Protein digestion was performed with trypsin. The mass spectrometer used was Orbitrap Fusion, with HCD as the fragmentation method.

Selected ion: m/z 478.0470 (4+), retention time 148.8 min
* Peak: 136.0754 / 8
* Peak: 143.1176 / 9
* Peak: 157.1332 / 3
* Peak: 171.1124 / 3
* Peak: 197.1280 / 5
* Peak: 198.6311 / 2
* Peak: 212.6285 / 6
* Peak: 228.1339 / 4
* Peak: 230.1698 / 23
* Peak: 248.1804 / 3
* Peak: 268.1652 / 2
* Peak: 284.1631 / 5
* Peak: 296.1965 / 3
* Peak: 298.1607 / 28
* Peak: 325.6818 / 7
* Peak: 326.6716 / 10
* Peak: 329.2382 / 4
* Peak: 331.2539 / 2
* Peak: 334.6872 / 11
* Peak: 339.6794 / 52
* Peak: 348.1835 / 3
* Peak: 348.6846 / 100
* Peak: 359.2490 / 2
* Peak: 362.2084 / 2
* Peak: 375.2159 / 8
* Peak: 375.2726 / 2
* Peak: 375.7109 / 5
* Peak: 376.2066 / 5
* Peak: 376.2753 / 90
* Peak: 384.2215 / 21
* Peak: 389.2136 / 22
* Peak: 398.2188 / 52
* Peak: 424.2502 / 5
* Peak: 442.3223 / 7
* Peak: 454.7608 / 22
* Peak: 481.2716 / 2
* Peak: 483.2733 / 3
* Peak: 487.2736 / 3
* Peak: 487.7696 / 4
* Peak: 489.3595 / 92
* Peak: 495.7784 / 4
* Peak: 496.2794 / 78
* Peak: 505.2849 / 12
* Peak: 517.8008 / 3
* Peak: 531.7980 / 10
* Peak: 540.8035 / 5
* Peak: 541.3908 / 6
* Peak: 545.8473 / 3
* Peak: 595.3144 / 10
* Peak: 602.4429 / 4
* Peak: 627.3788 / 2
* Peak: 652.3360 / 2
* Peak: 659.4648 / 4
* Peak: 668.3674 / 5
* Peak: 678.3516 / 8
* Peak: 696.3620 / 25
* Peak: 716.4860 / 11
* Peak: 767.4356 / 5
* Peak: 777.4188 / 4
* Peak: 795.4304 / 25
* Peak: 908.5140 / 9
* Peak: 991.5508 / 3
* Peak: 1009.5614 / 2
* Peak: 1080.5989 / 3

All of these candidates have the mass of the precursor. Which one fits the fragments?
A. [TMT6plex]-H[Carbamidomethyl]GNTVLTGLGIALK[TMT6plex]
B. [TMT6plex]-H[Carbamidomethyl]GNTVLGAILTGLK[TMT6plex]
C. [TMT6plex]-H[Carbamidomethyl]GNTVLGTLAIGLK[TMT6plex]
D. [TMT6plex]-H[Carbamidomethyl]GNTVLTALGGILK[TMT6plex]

D. Matching b and y ions: 15 for A, 14 for B, 15 for C and 20 for D.

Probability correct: 90%
Fragment annotation: 143.1176 (internal LG-28), 171.1124 (internal LG), 212.6285 (b1^2), 228.1339 (internal LGG), 230.1698 (cleaved tag), 298.1607 (b3^2), 339.6794 (b4-18^2), 348.6846 (b4^2), 359.2490 (y1-17), 376.2753 (y1), 389.2136 (b5-18^2), 398.2188 (b5^2), 424.2502 (b1), 454.7608 (b6^2), 481.2716 (b2), 489.3595 (y2), 496.2794 (b7-18^2), 505.2849 (b7^2), 531.7980 (b8-18^2), 540.8035 (b8^2), 595.3144 (b3), 602.4429 (y3), 659.4648 (y4), 668.3674 (a4), 678.3516 (b4-18), 696.3620 (b4), 716.4860 (y5), 767.4356 (a5), 777.4188 (b5-18), 795.4304 (b5), 908.5140 (b6), 991.5508 (b7-18), 1009.5614 (b7), 1080.5989 (b8)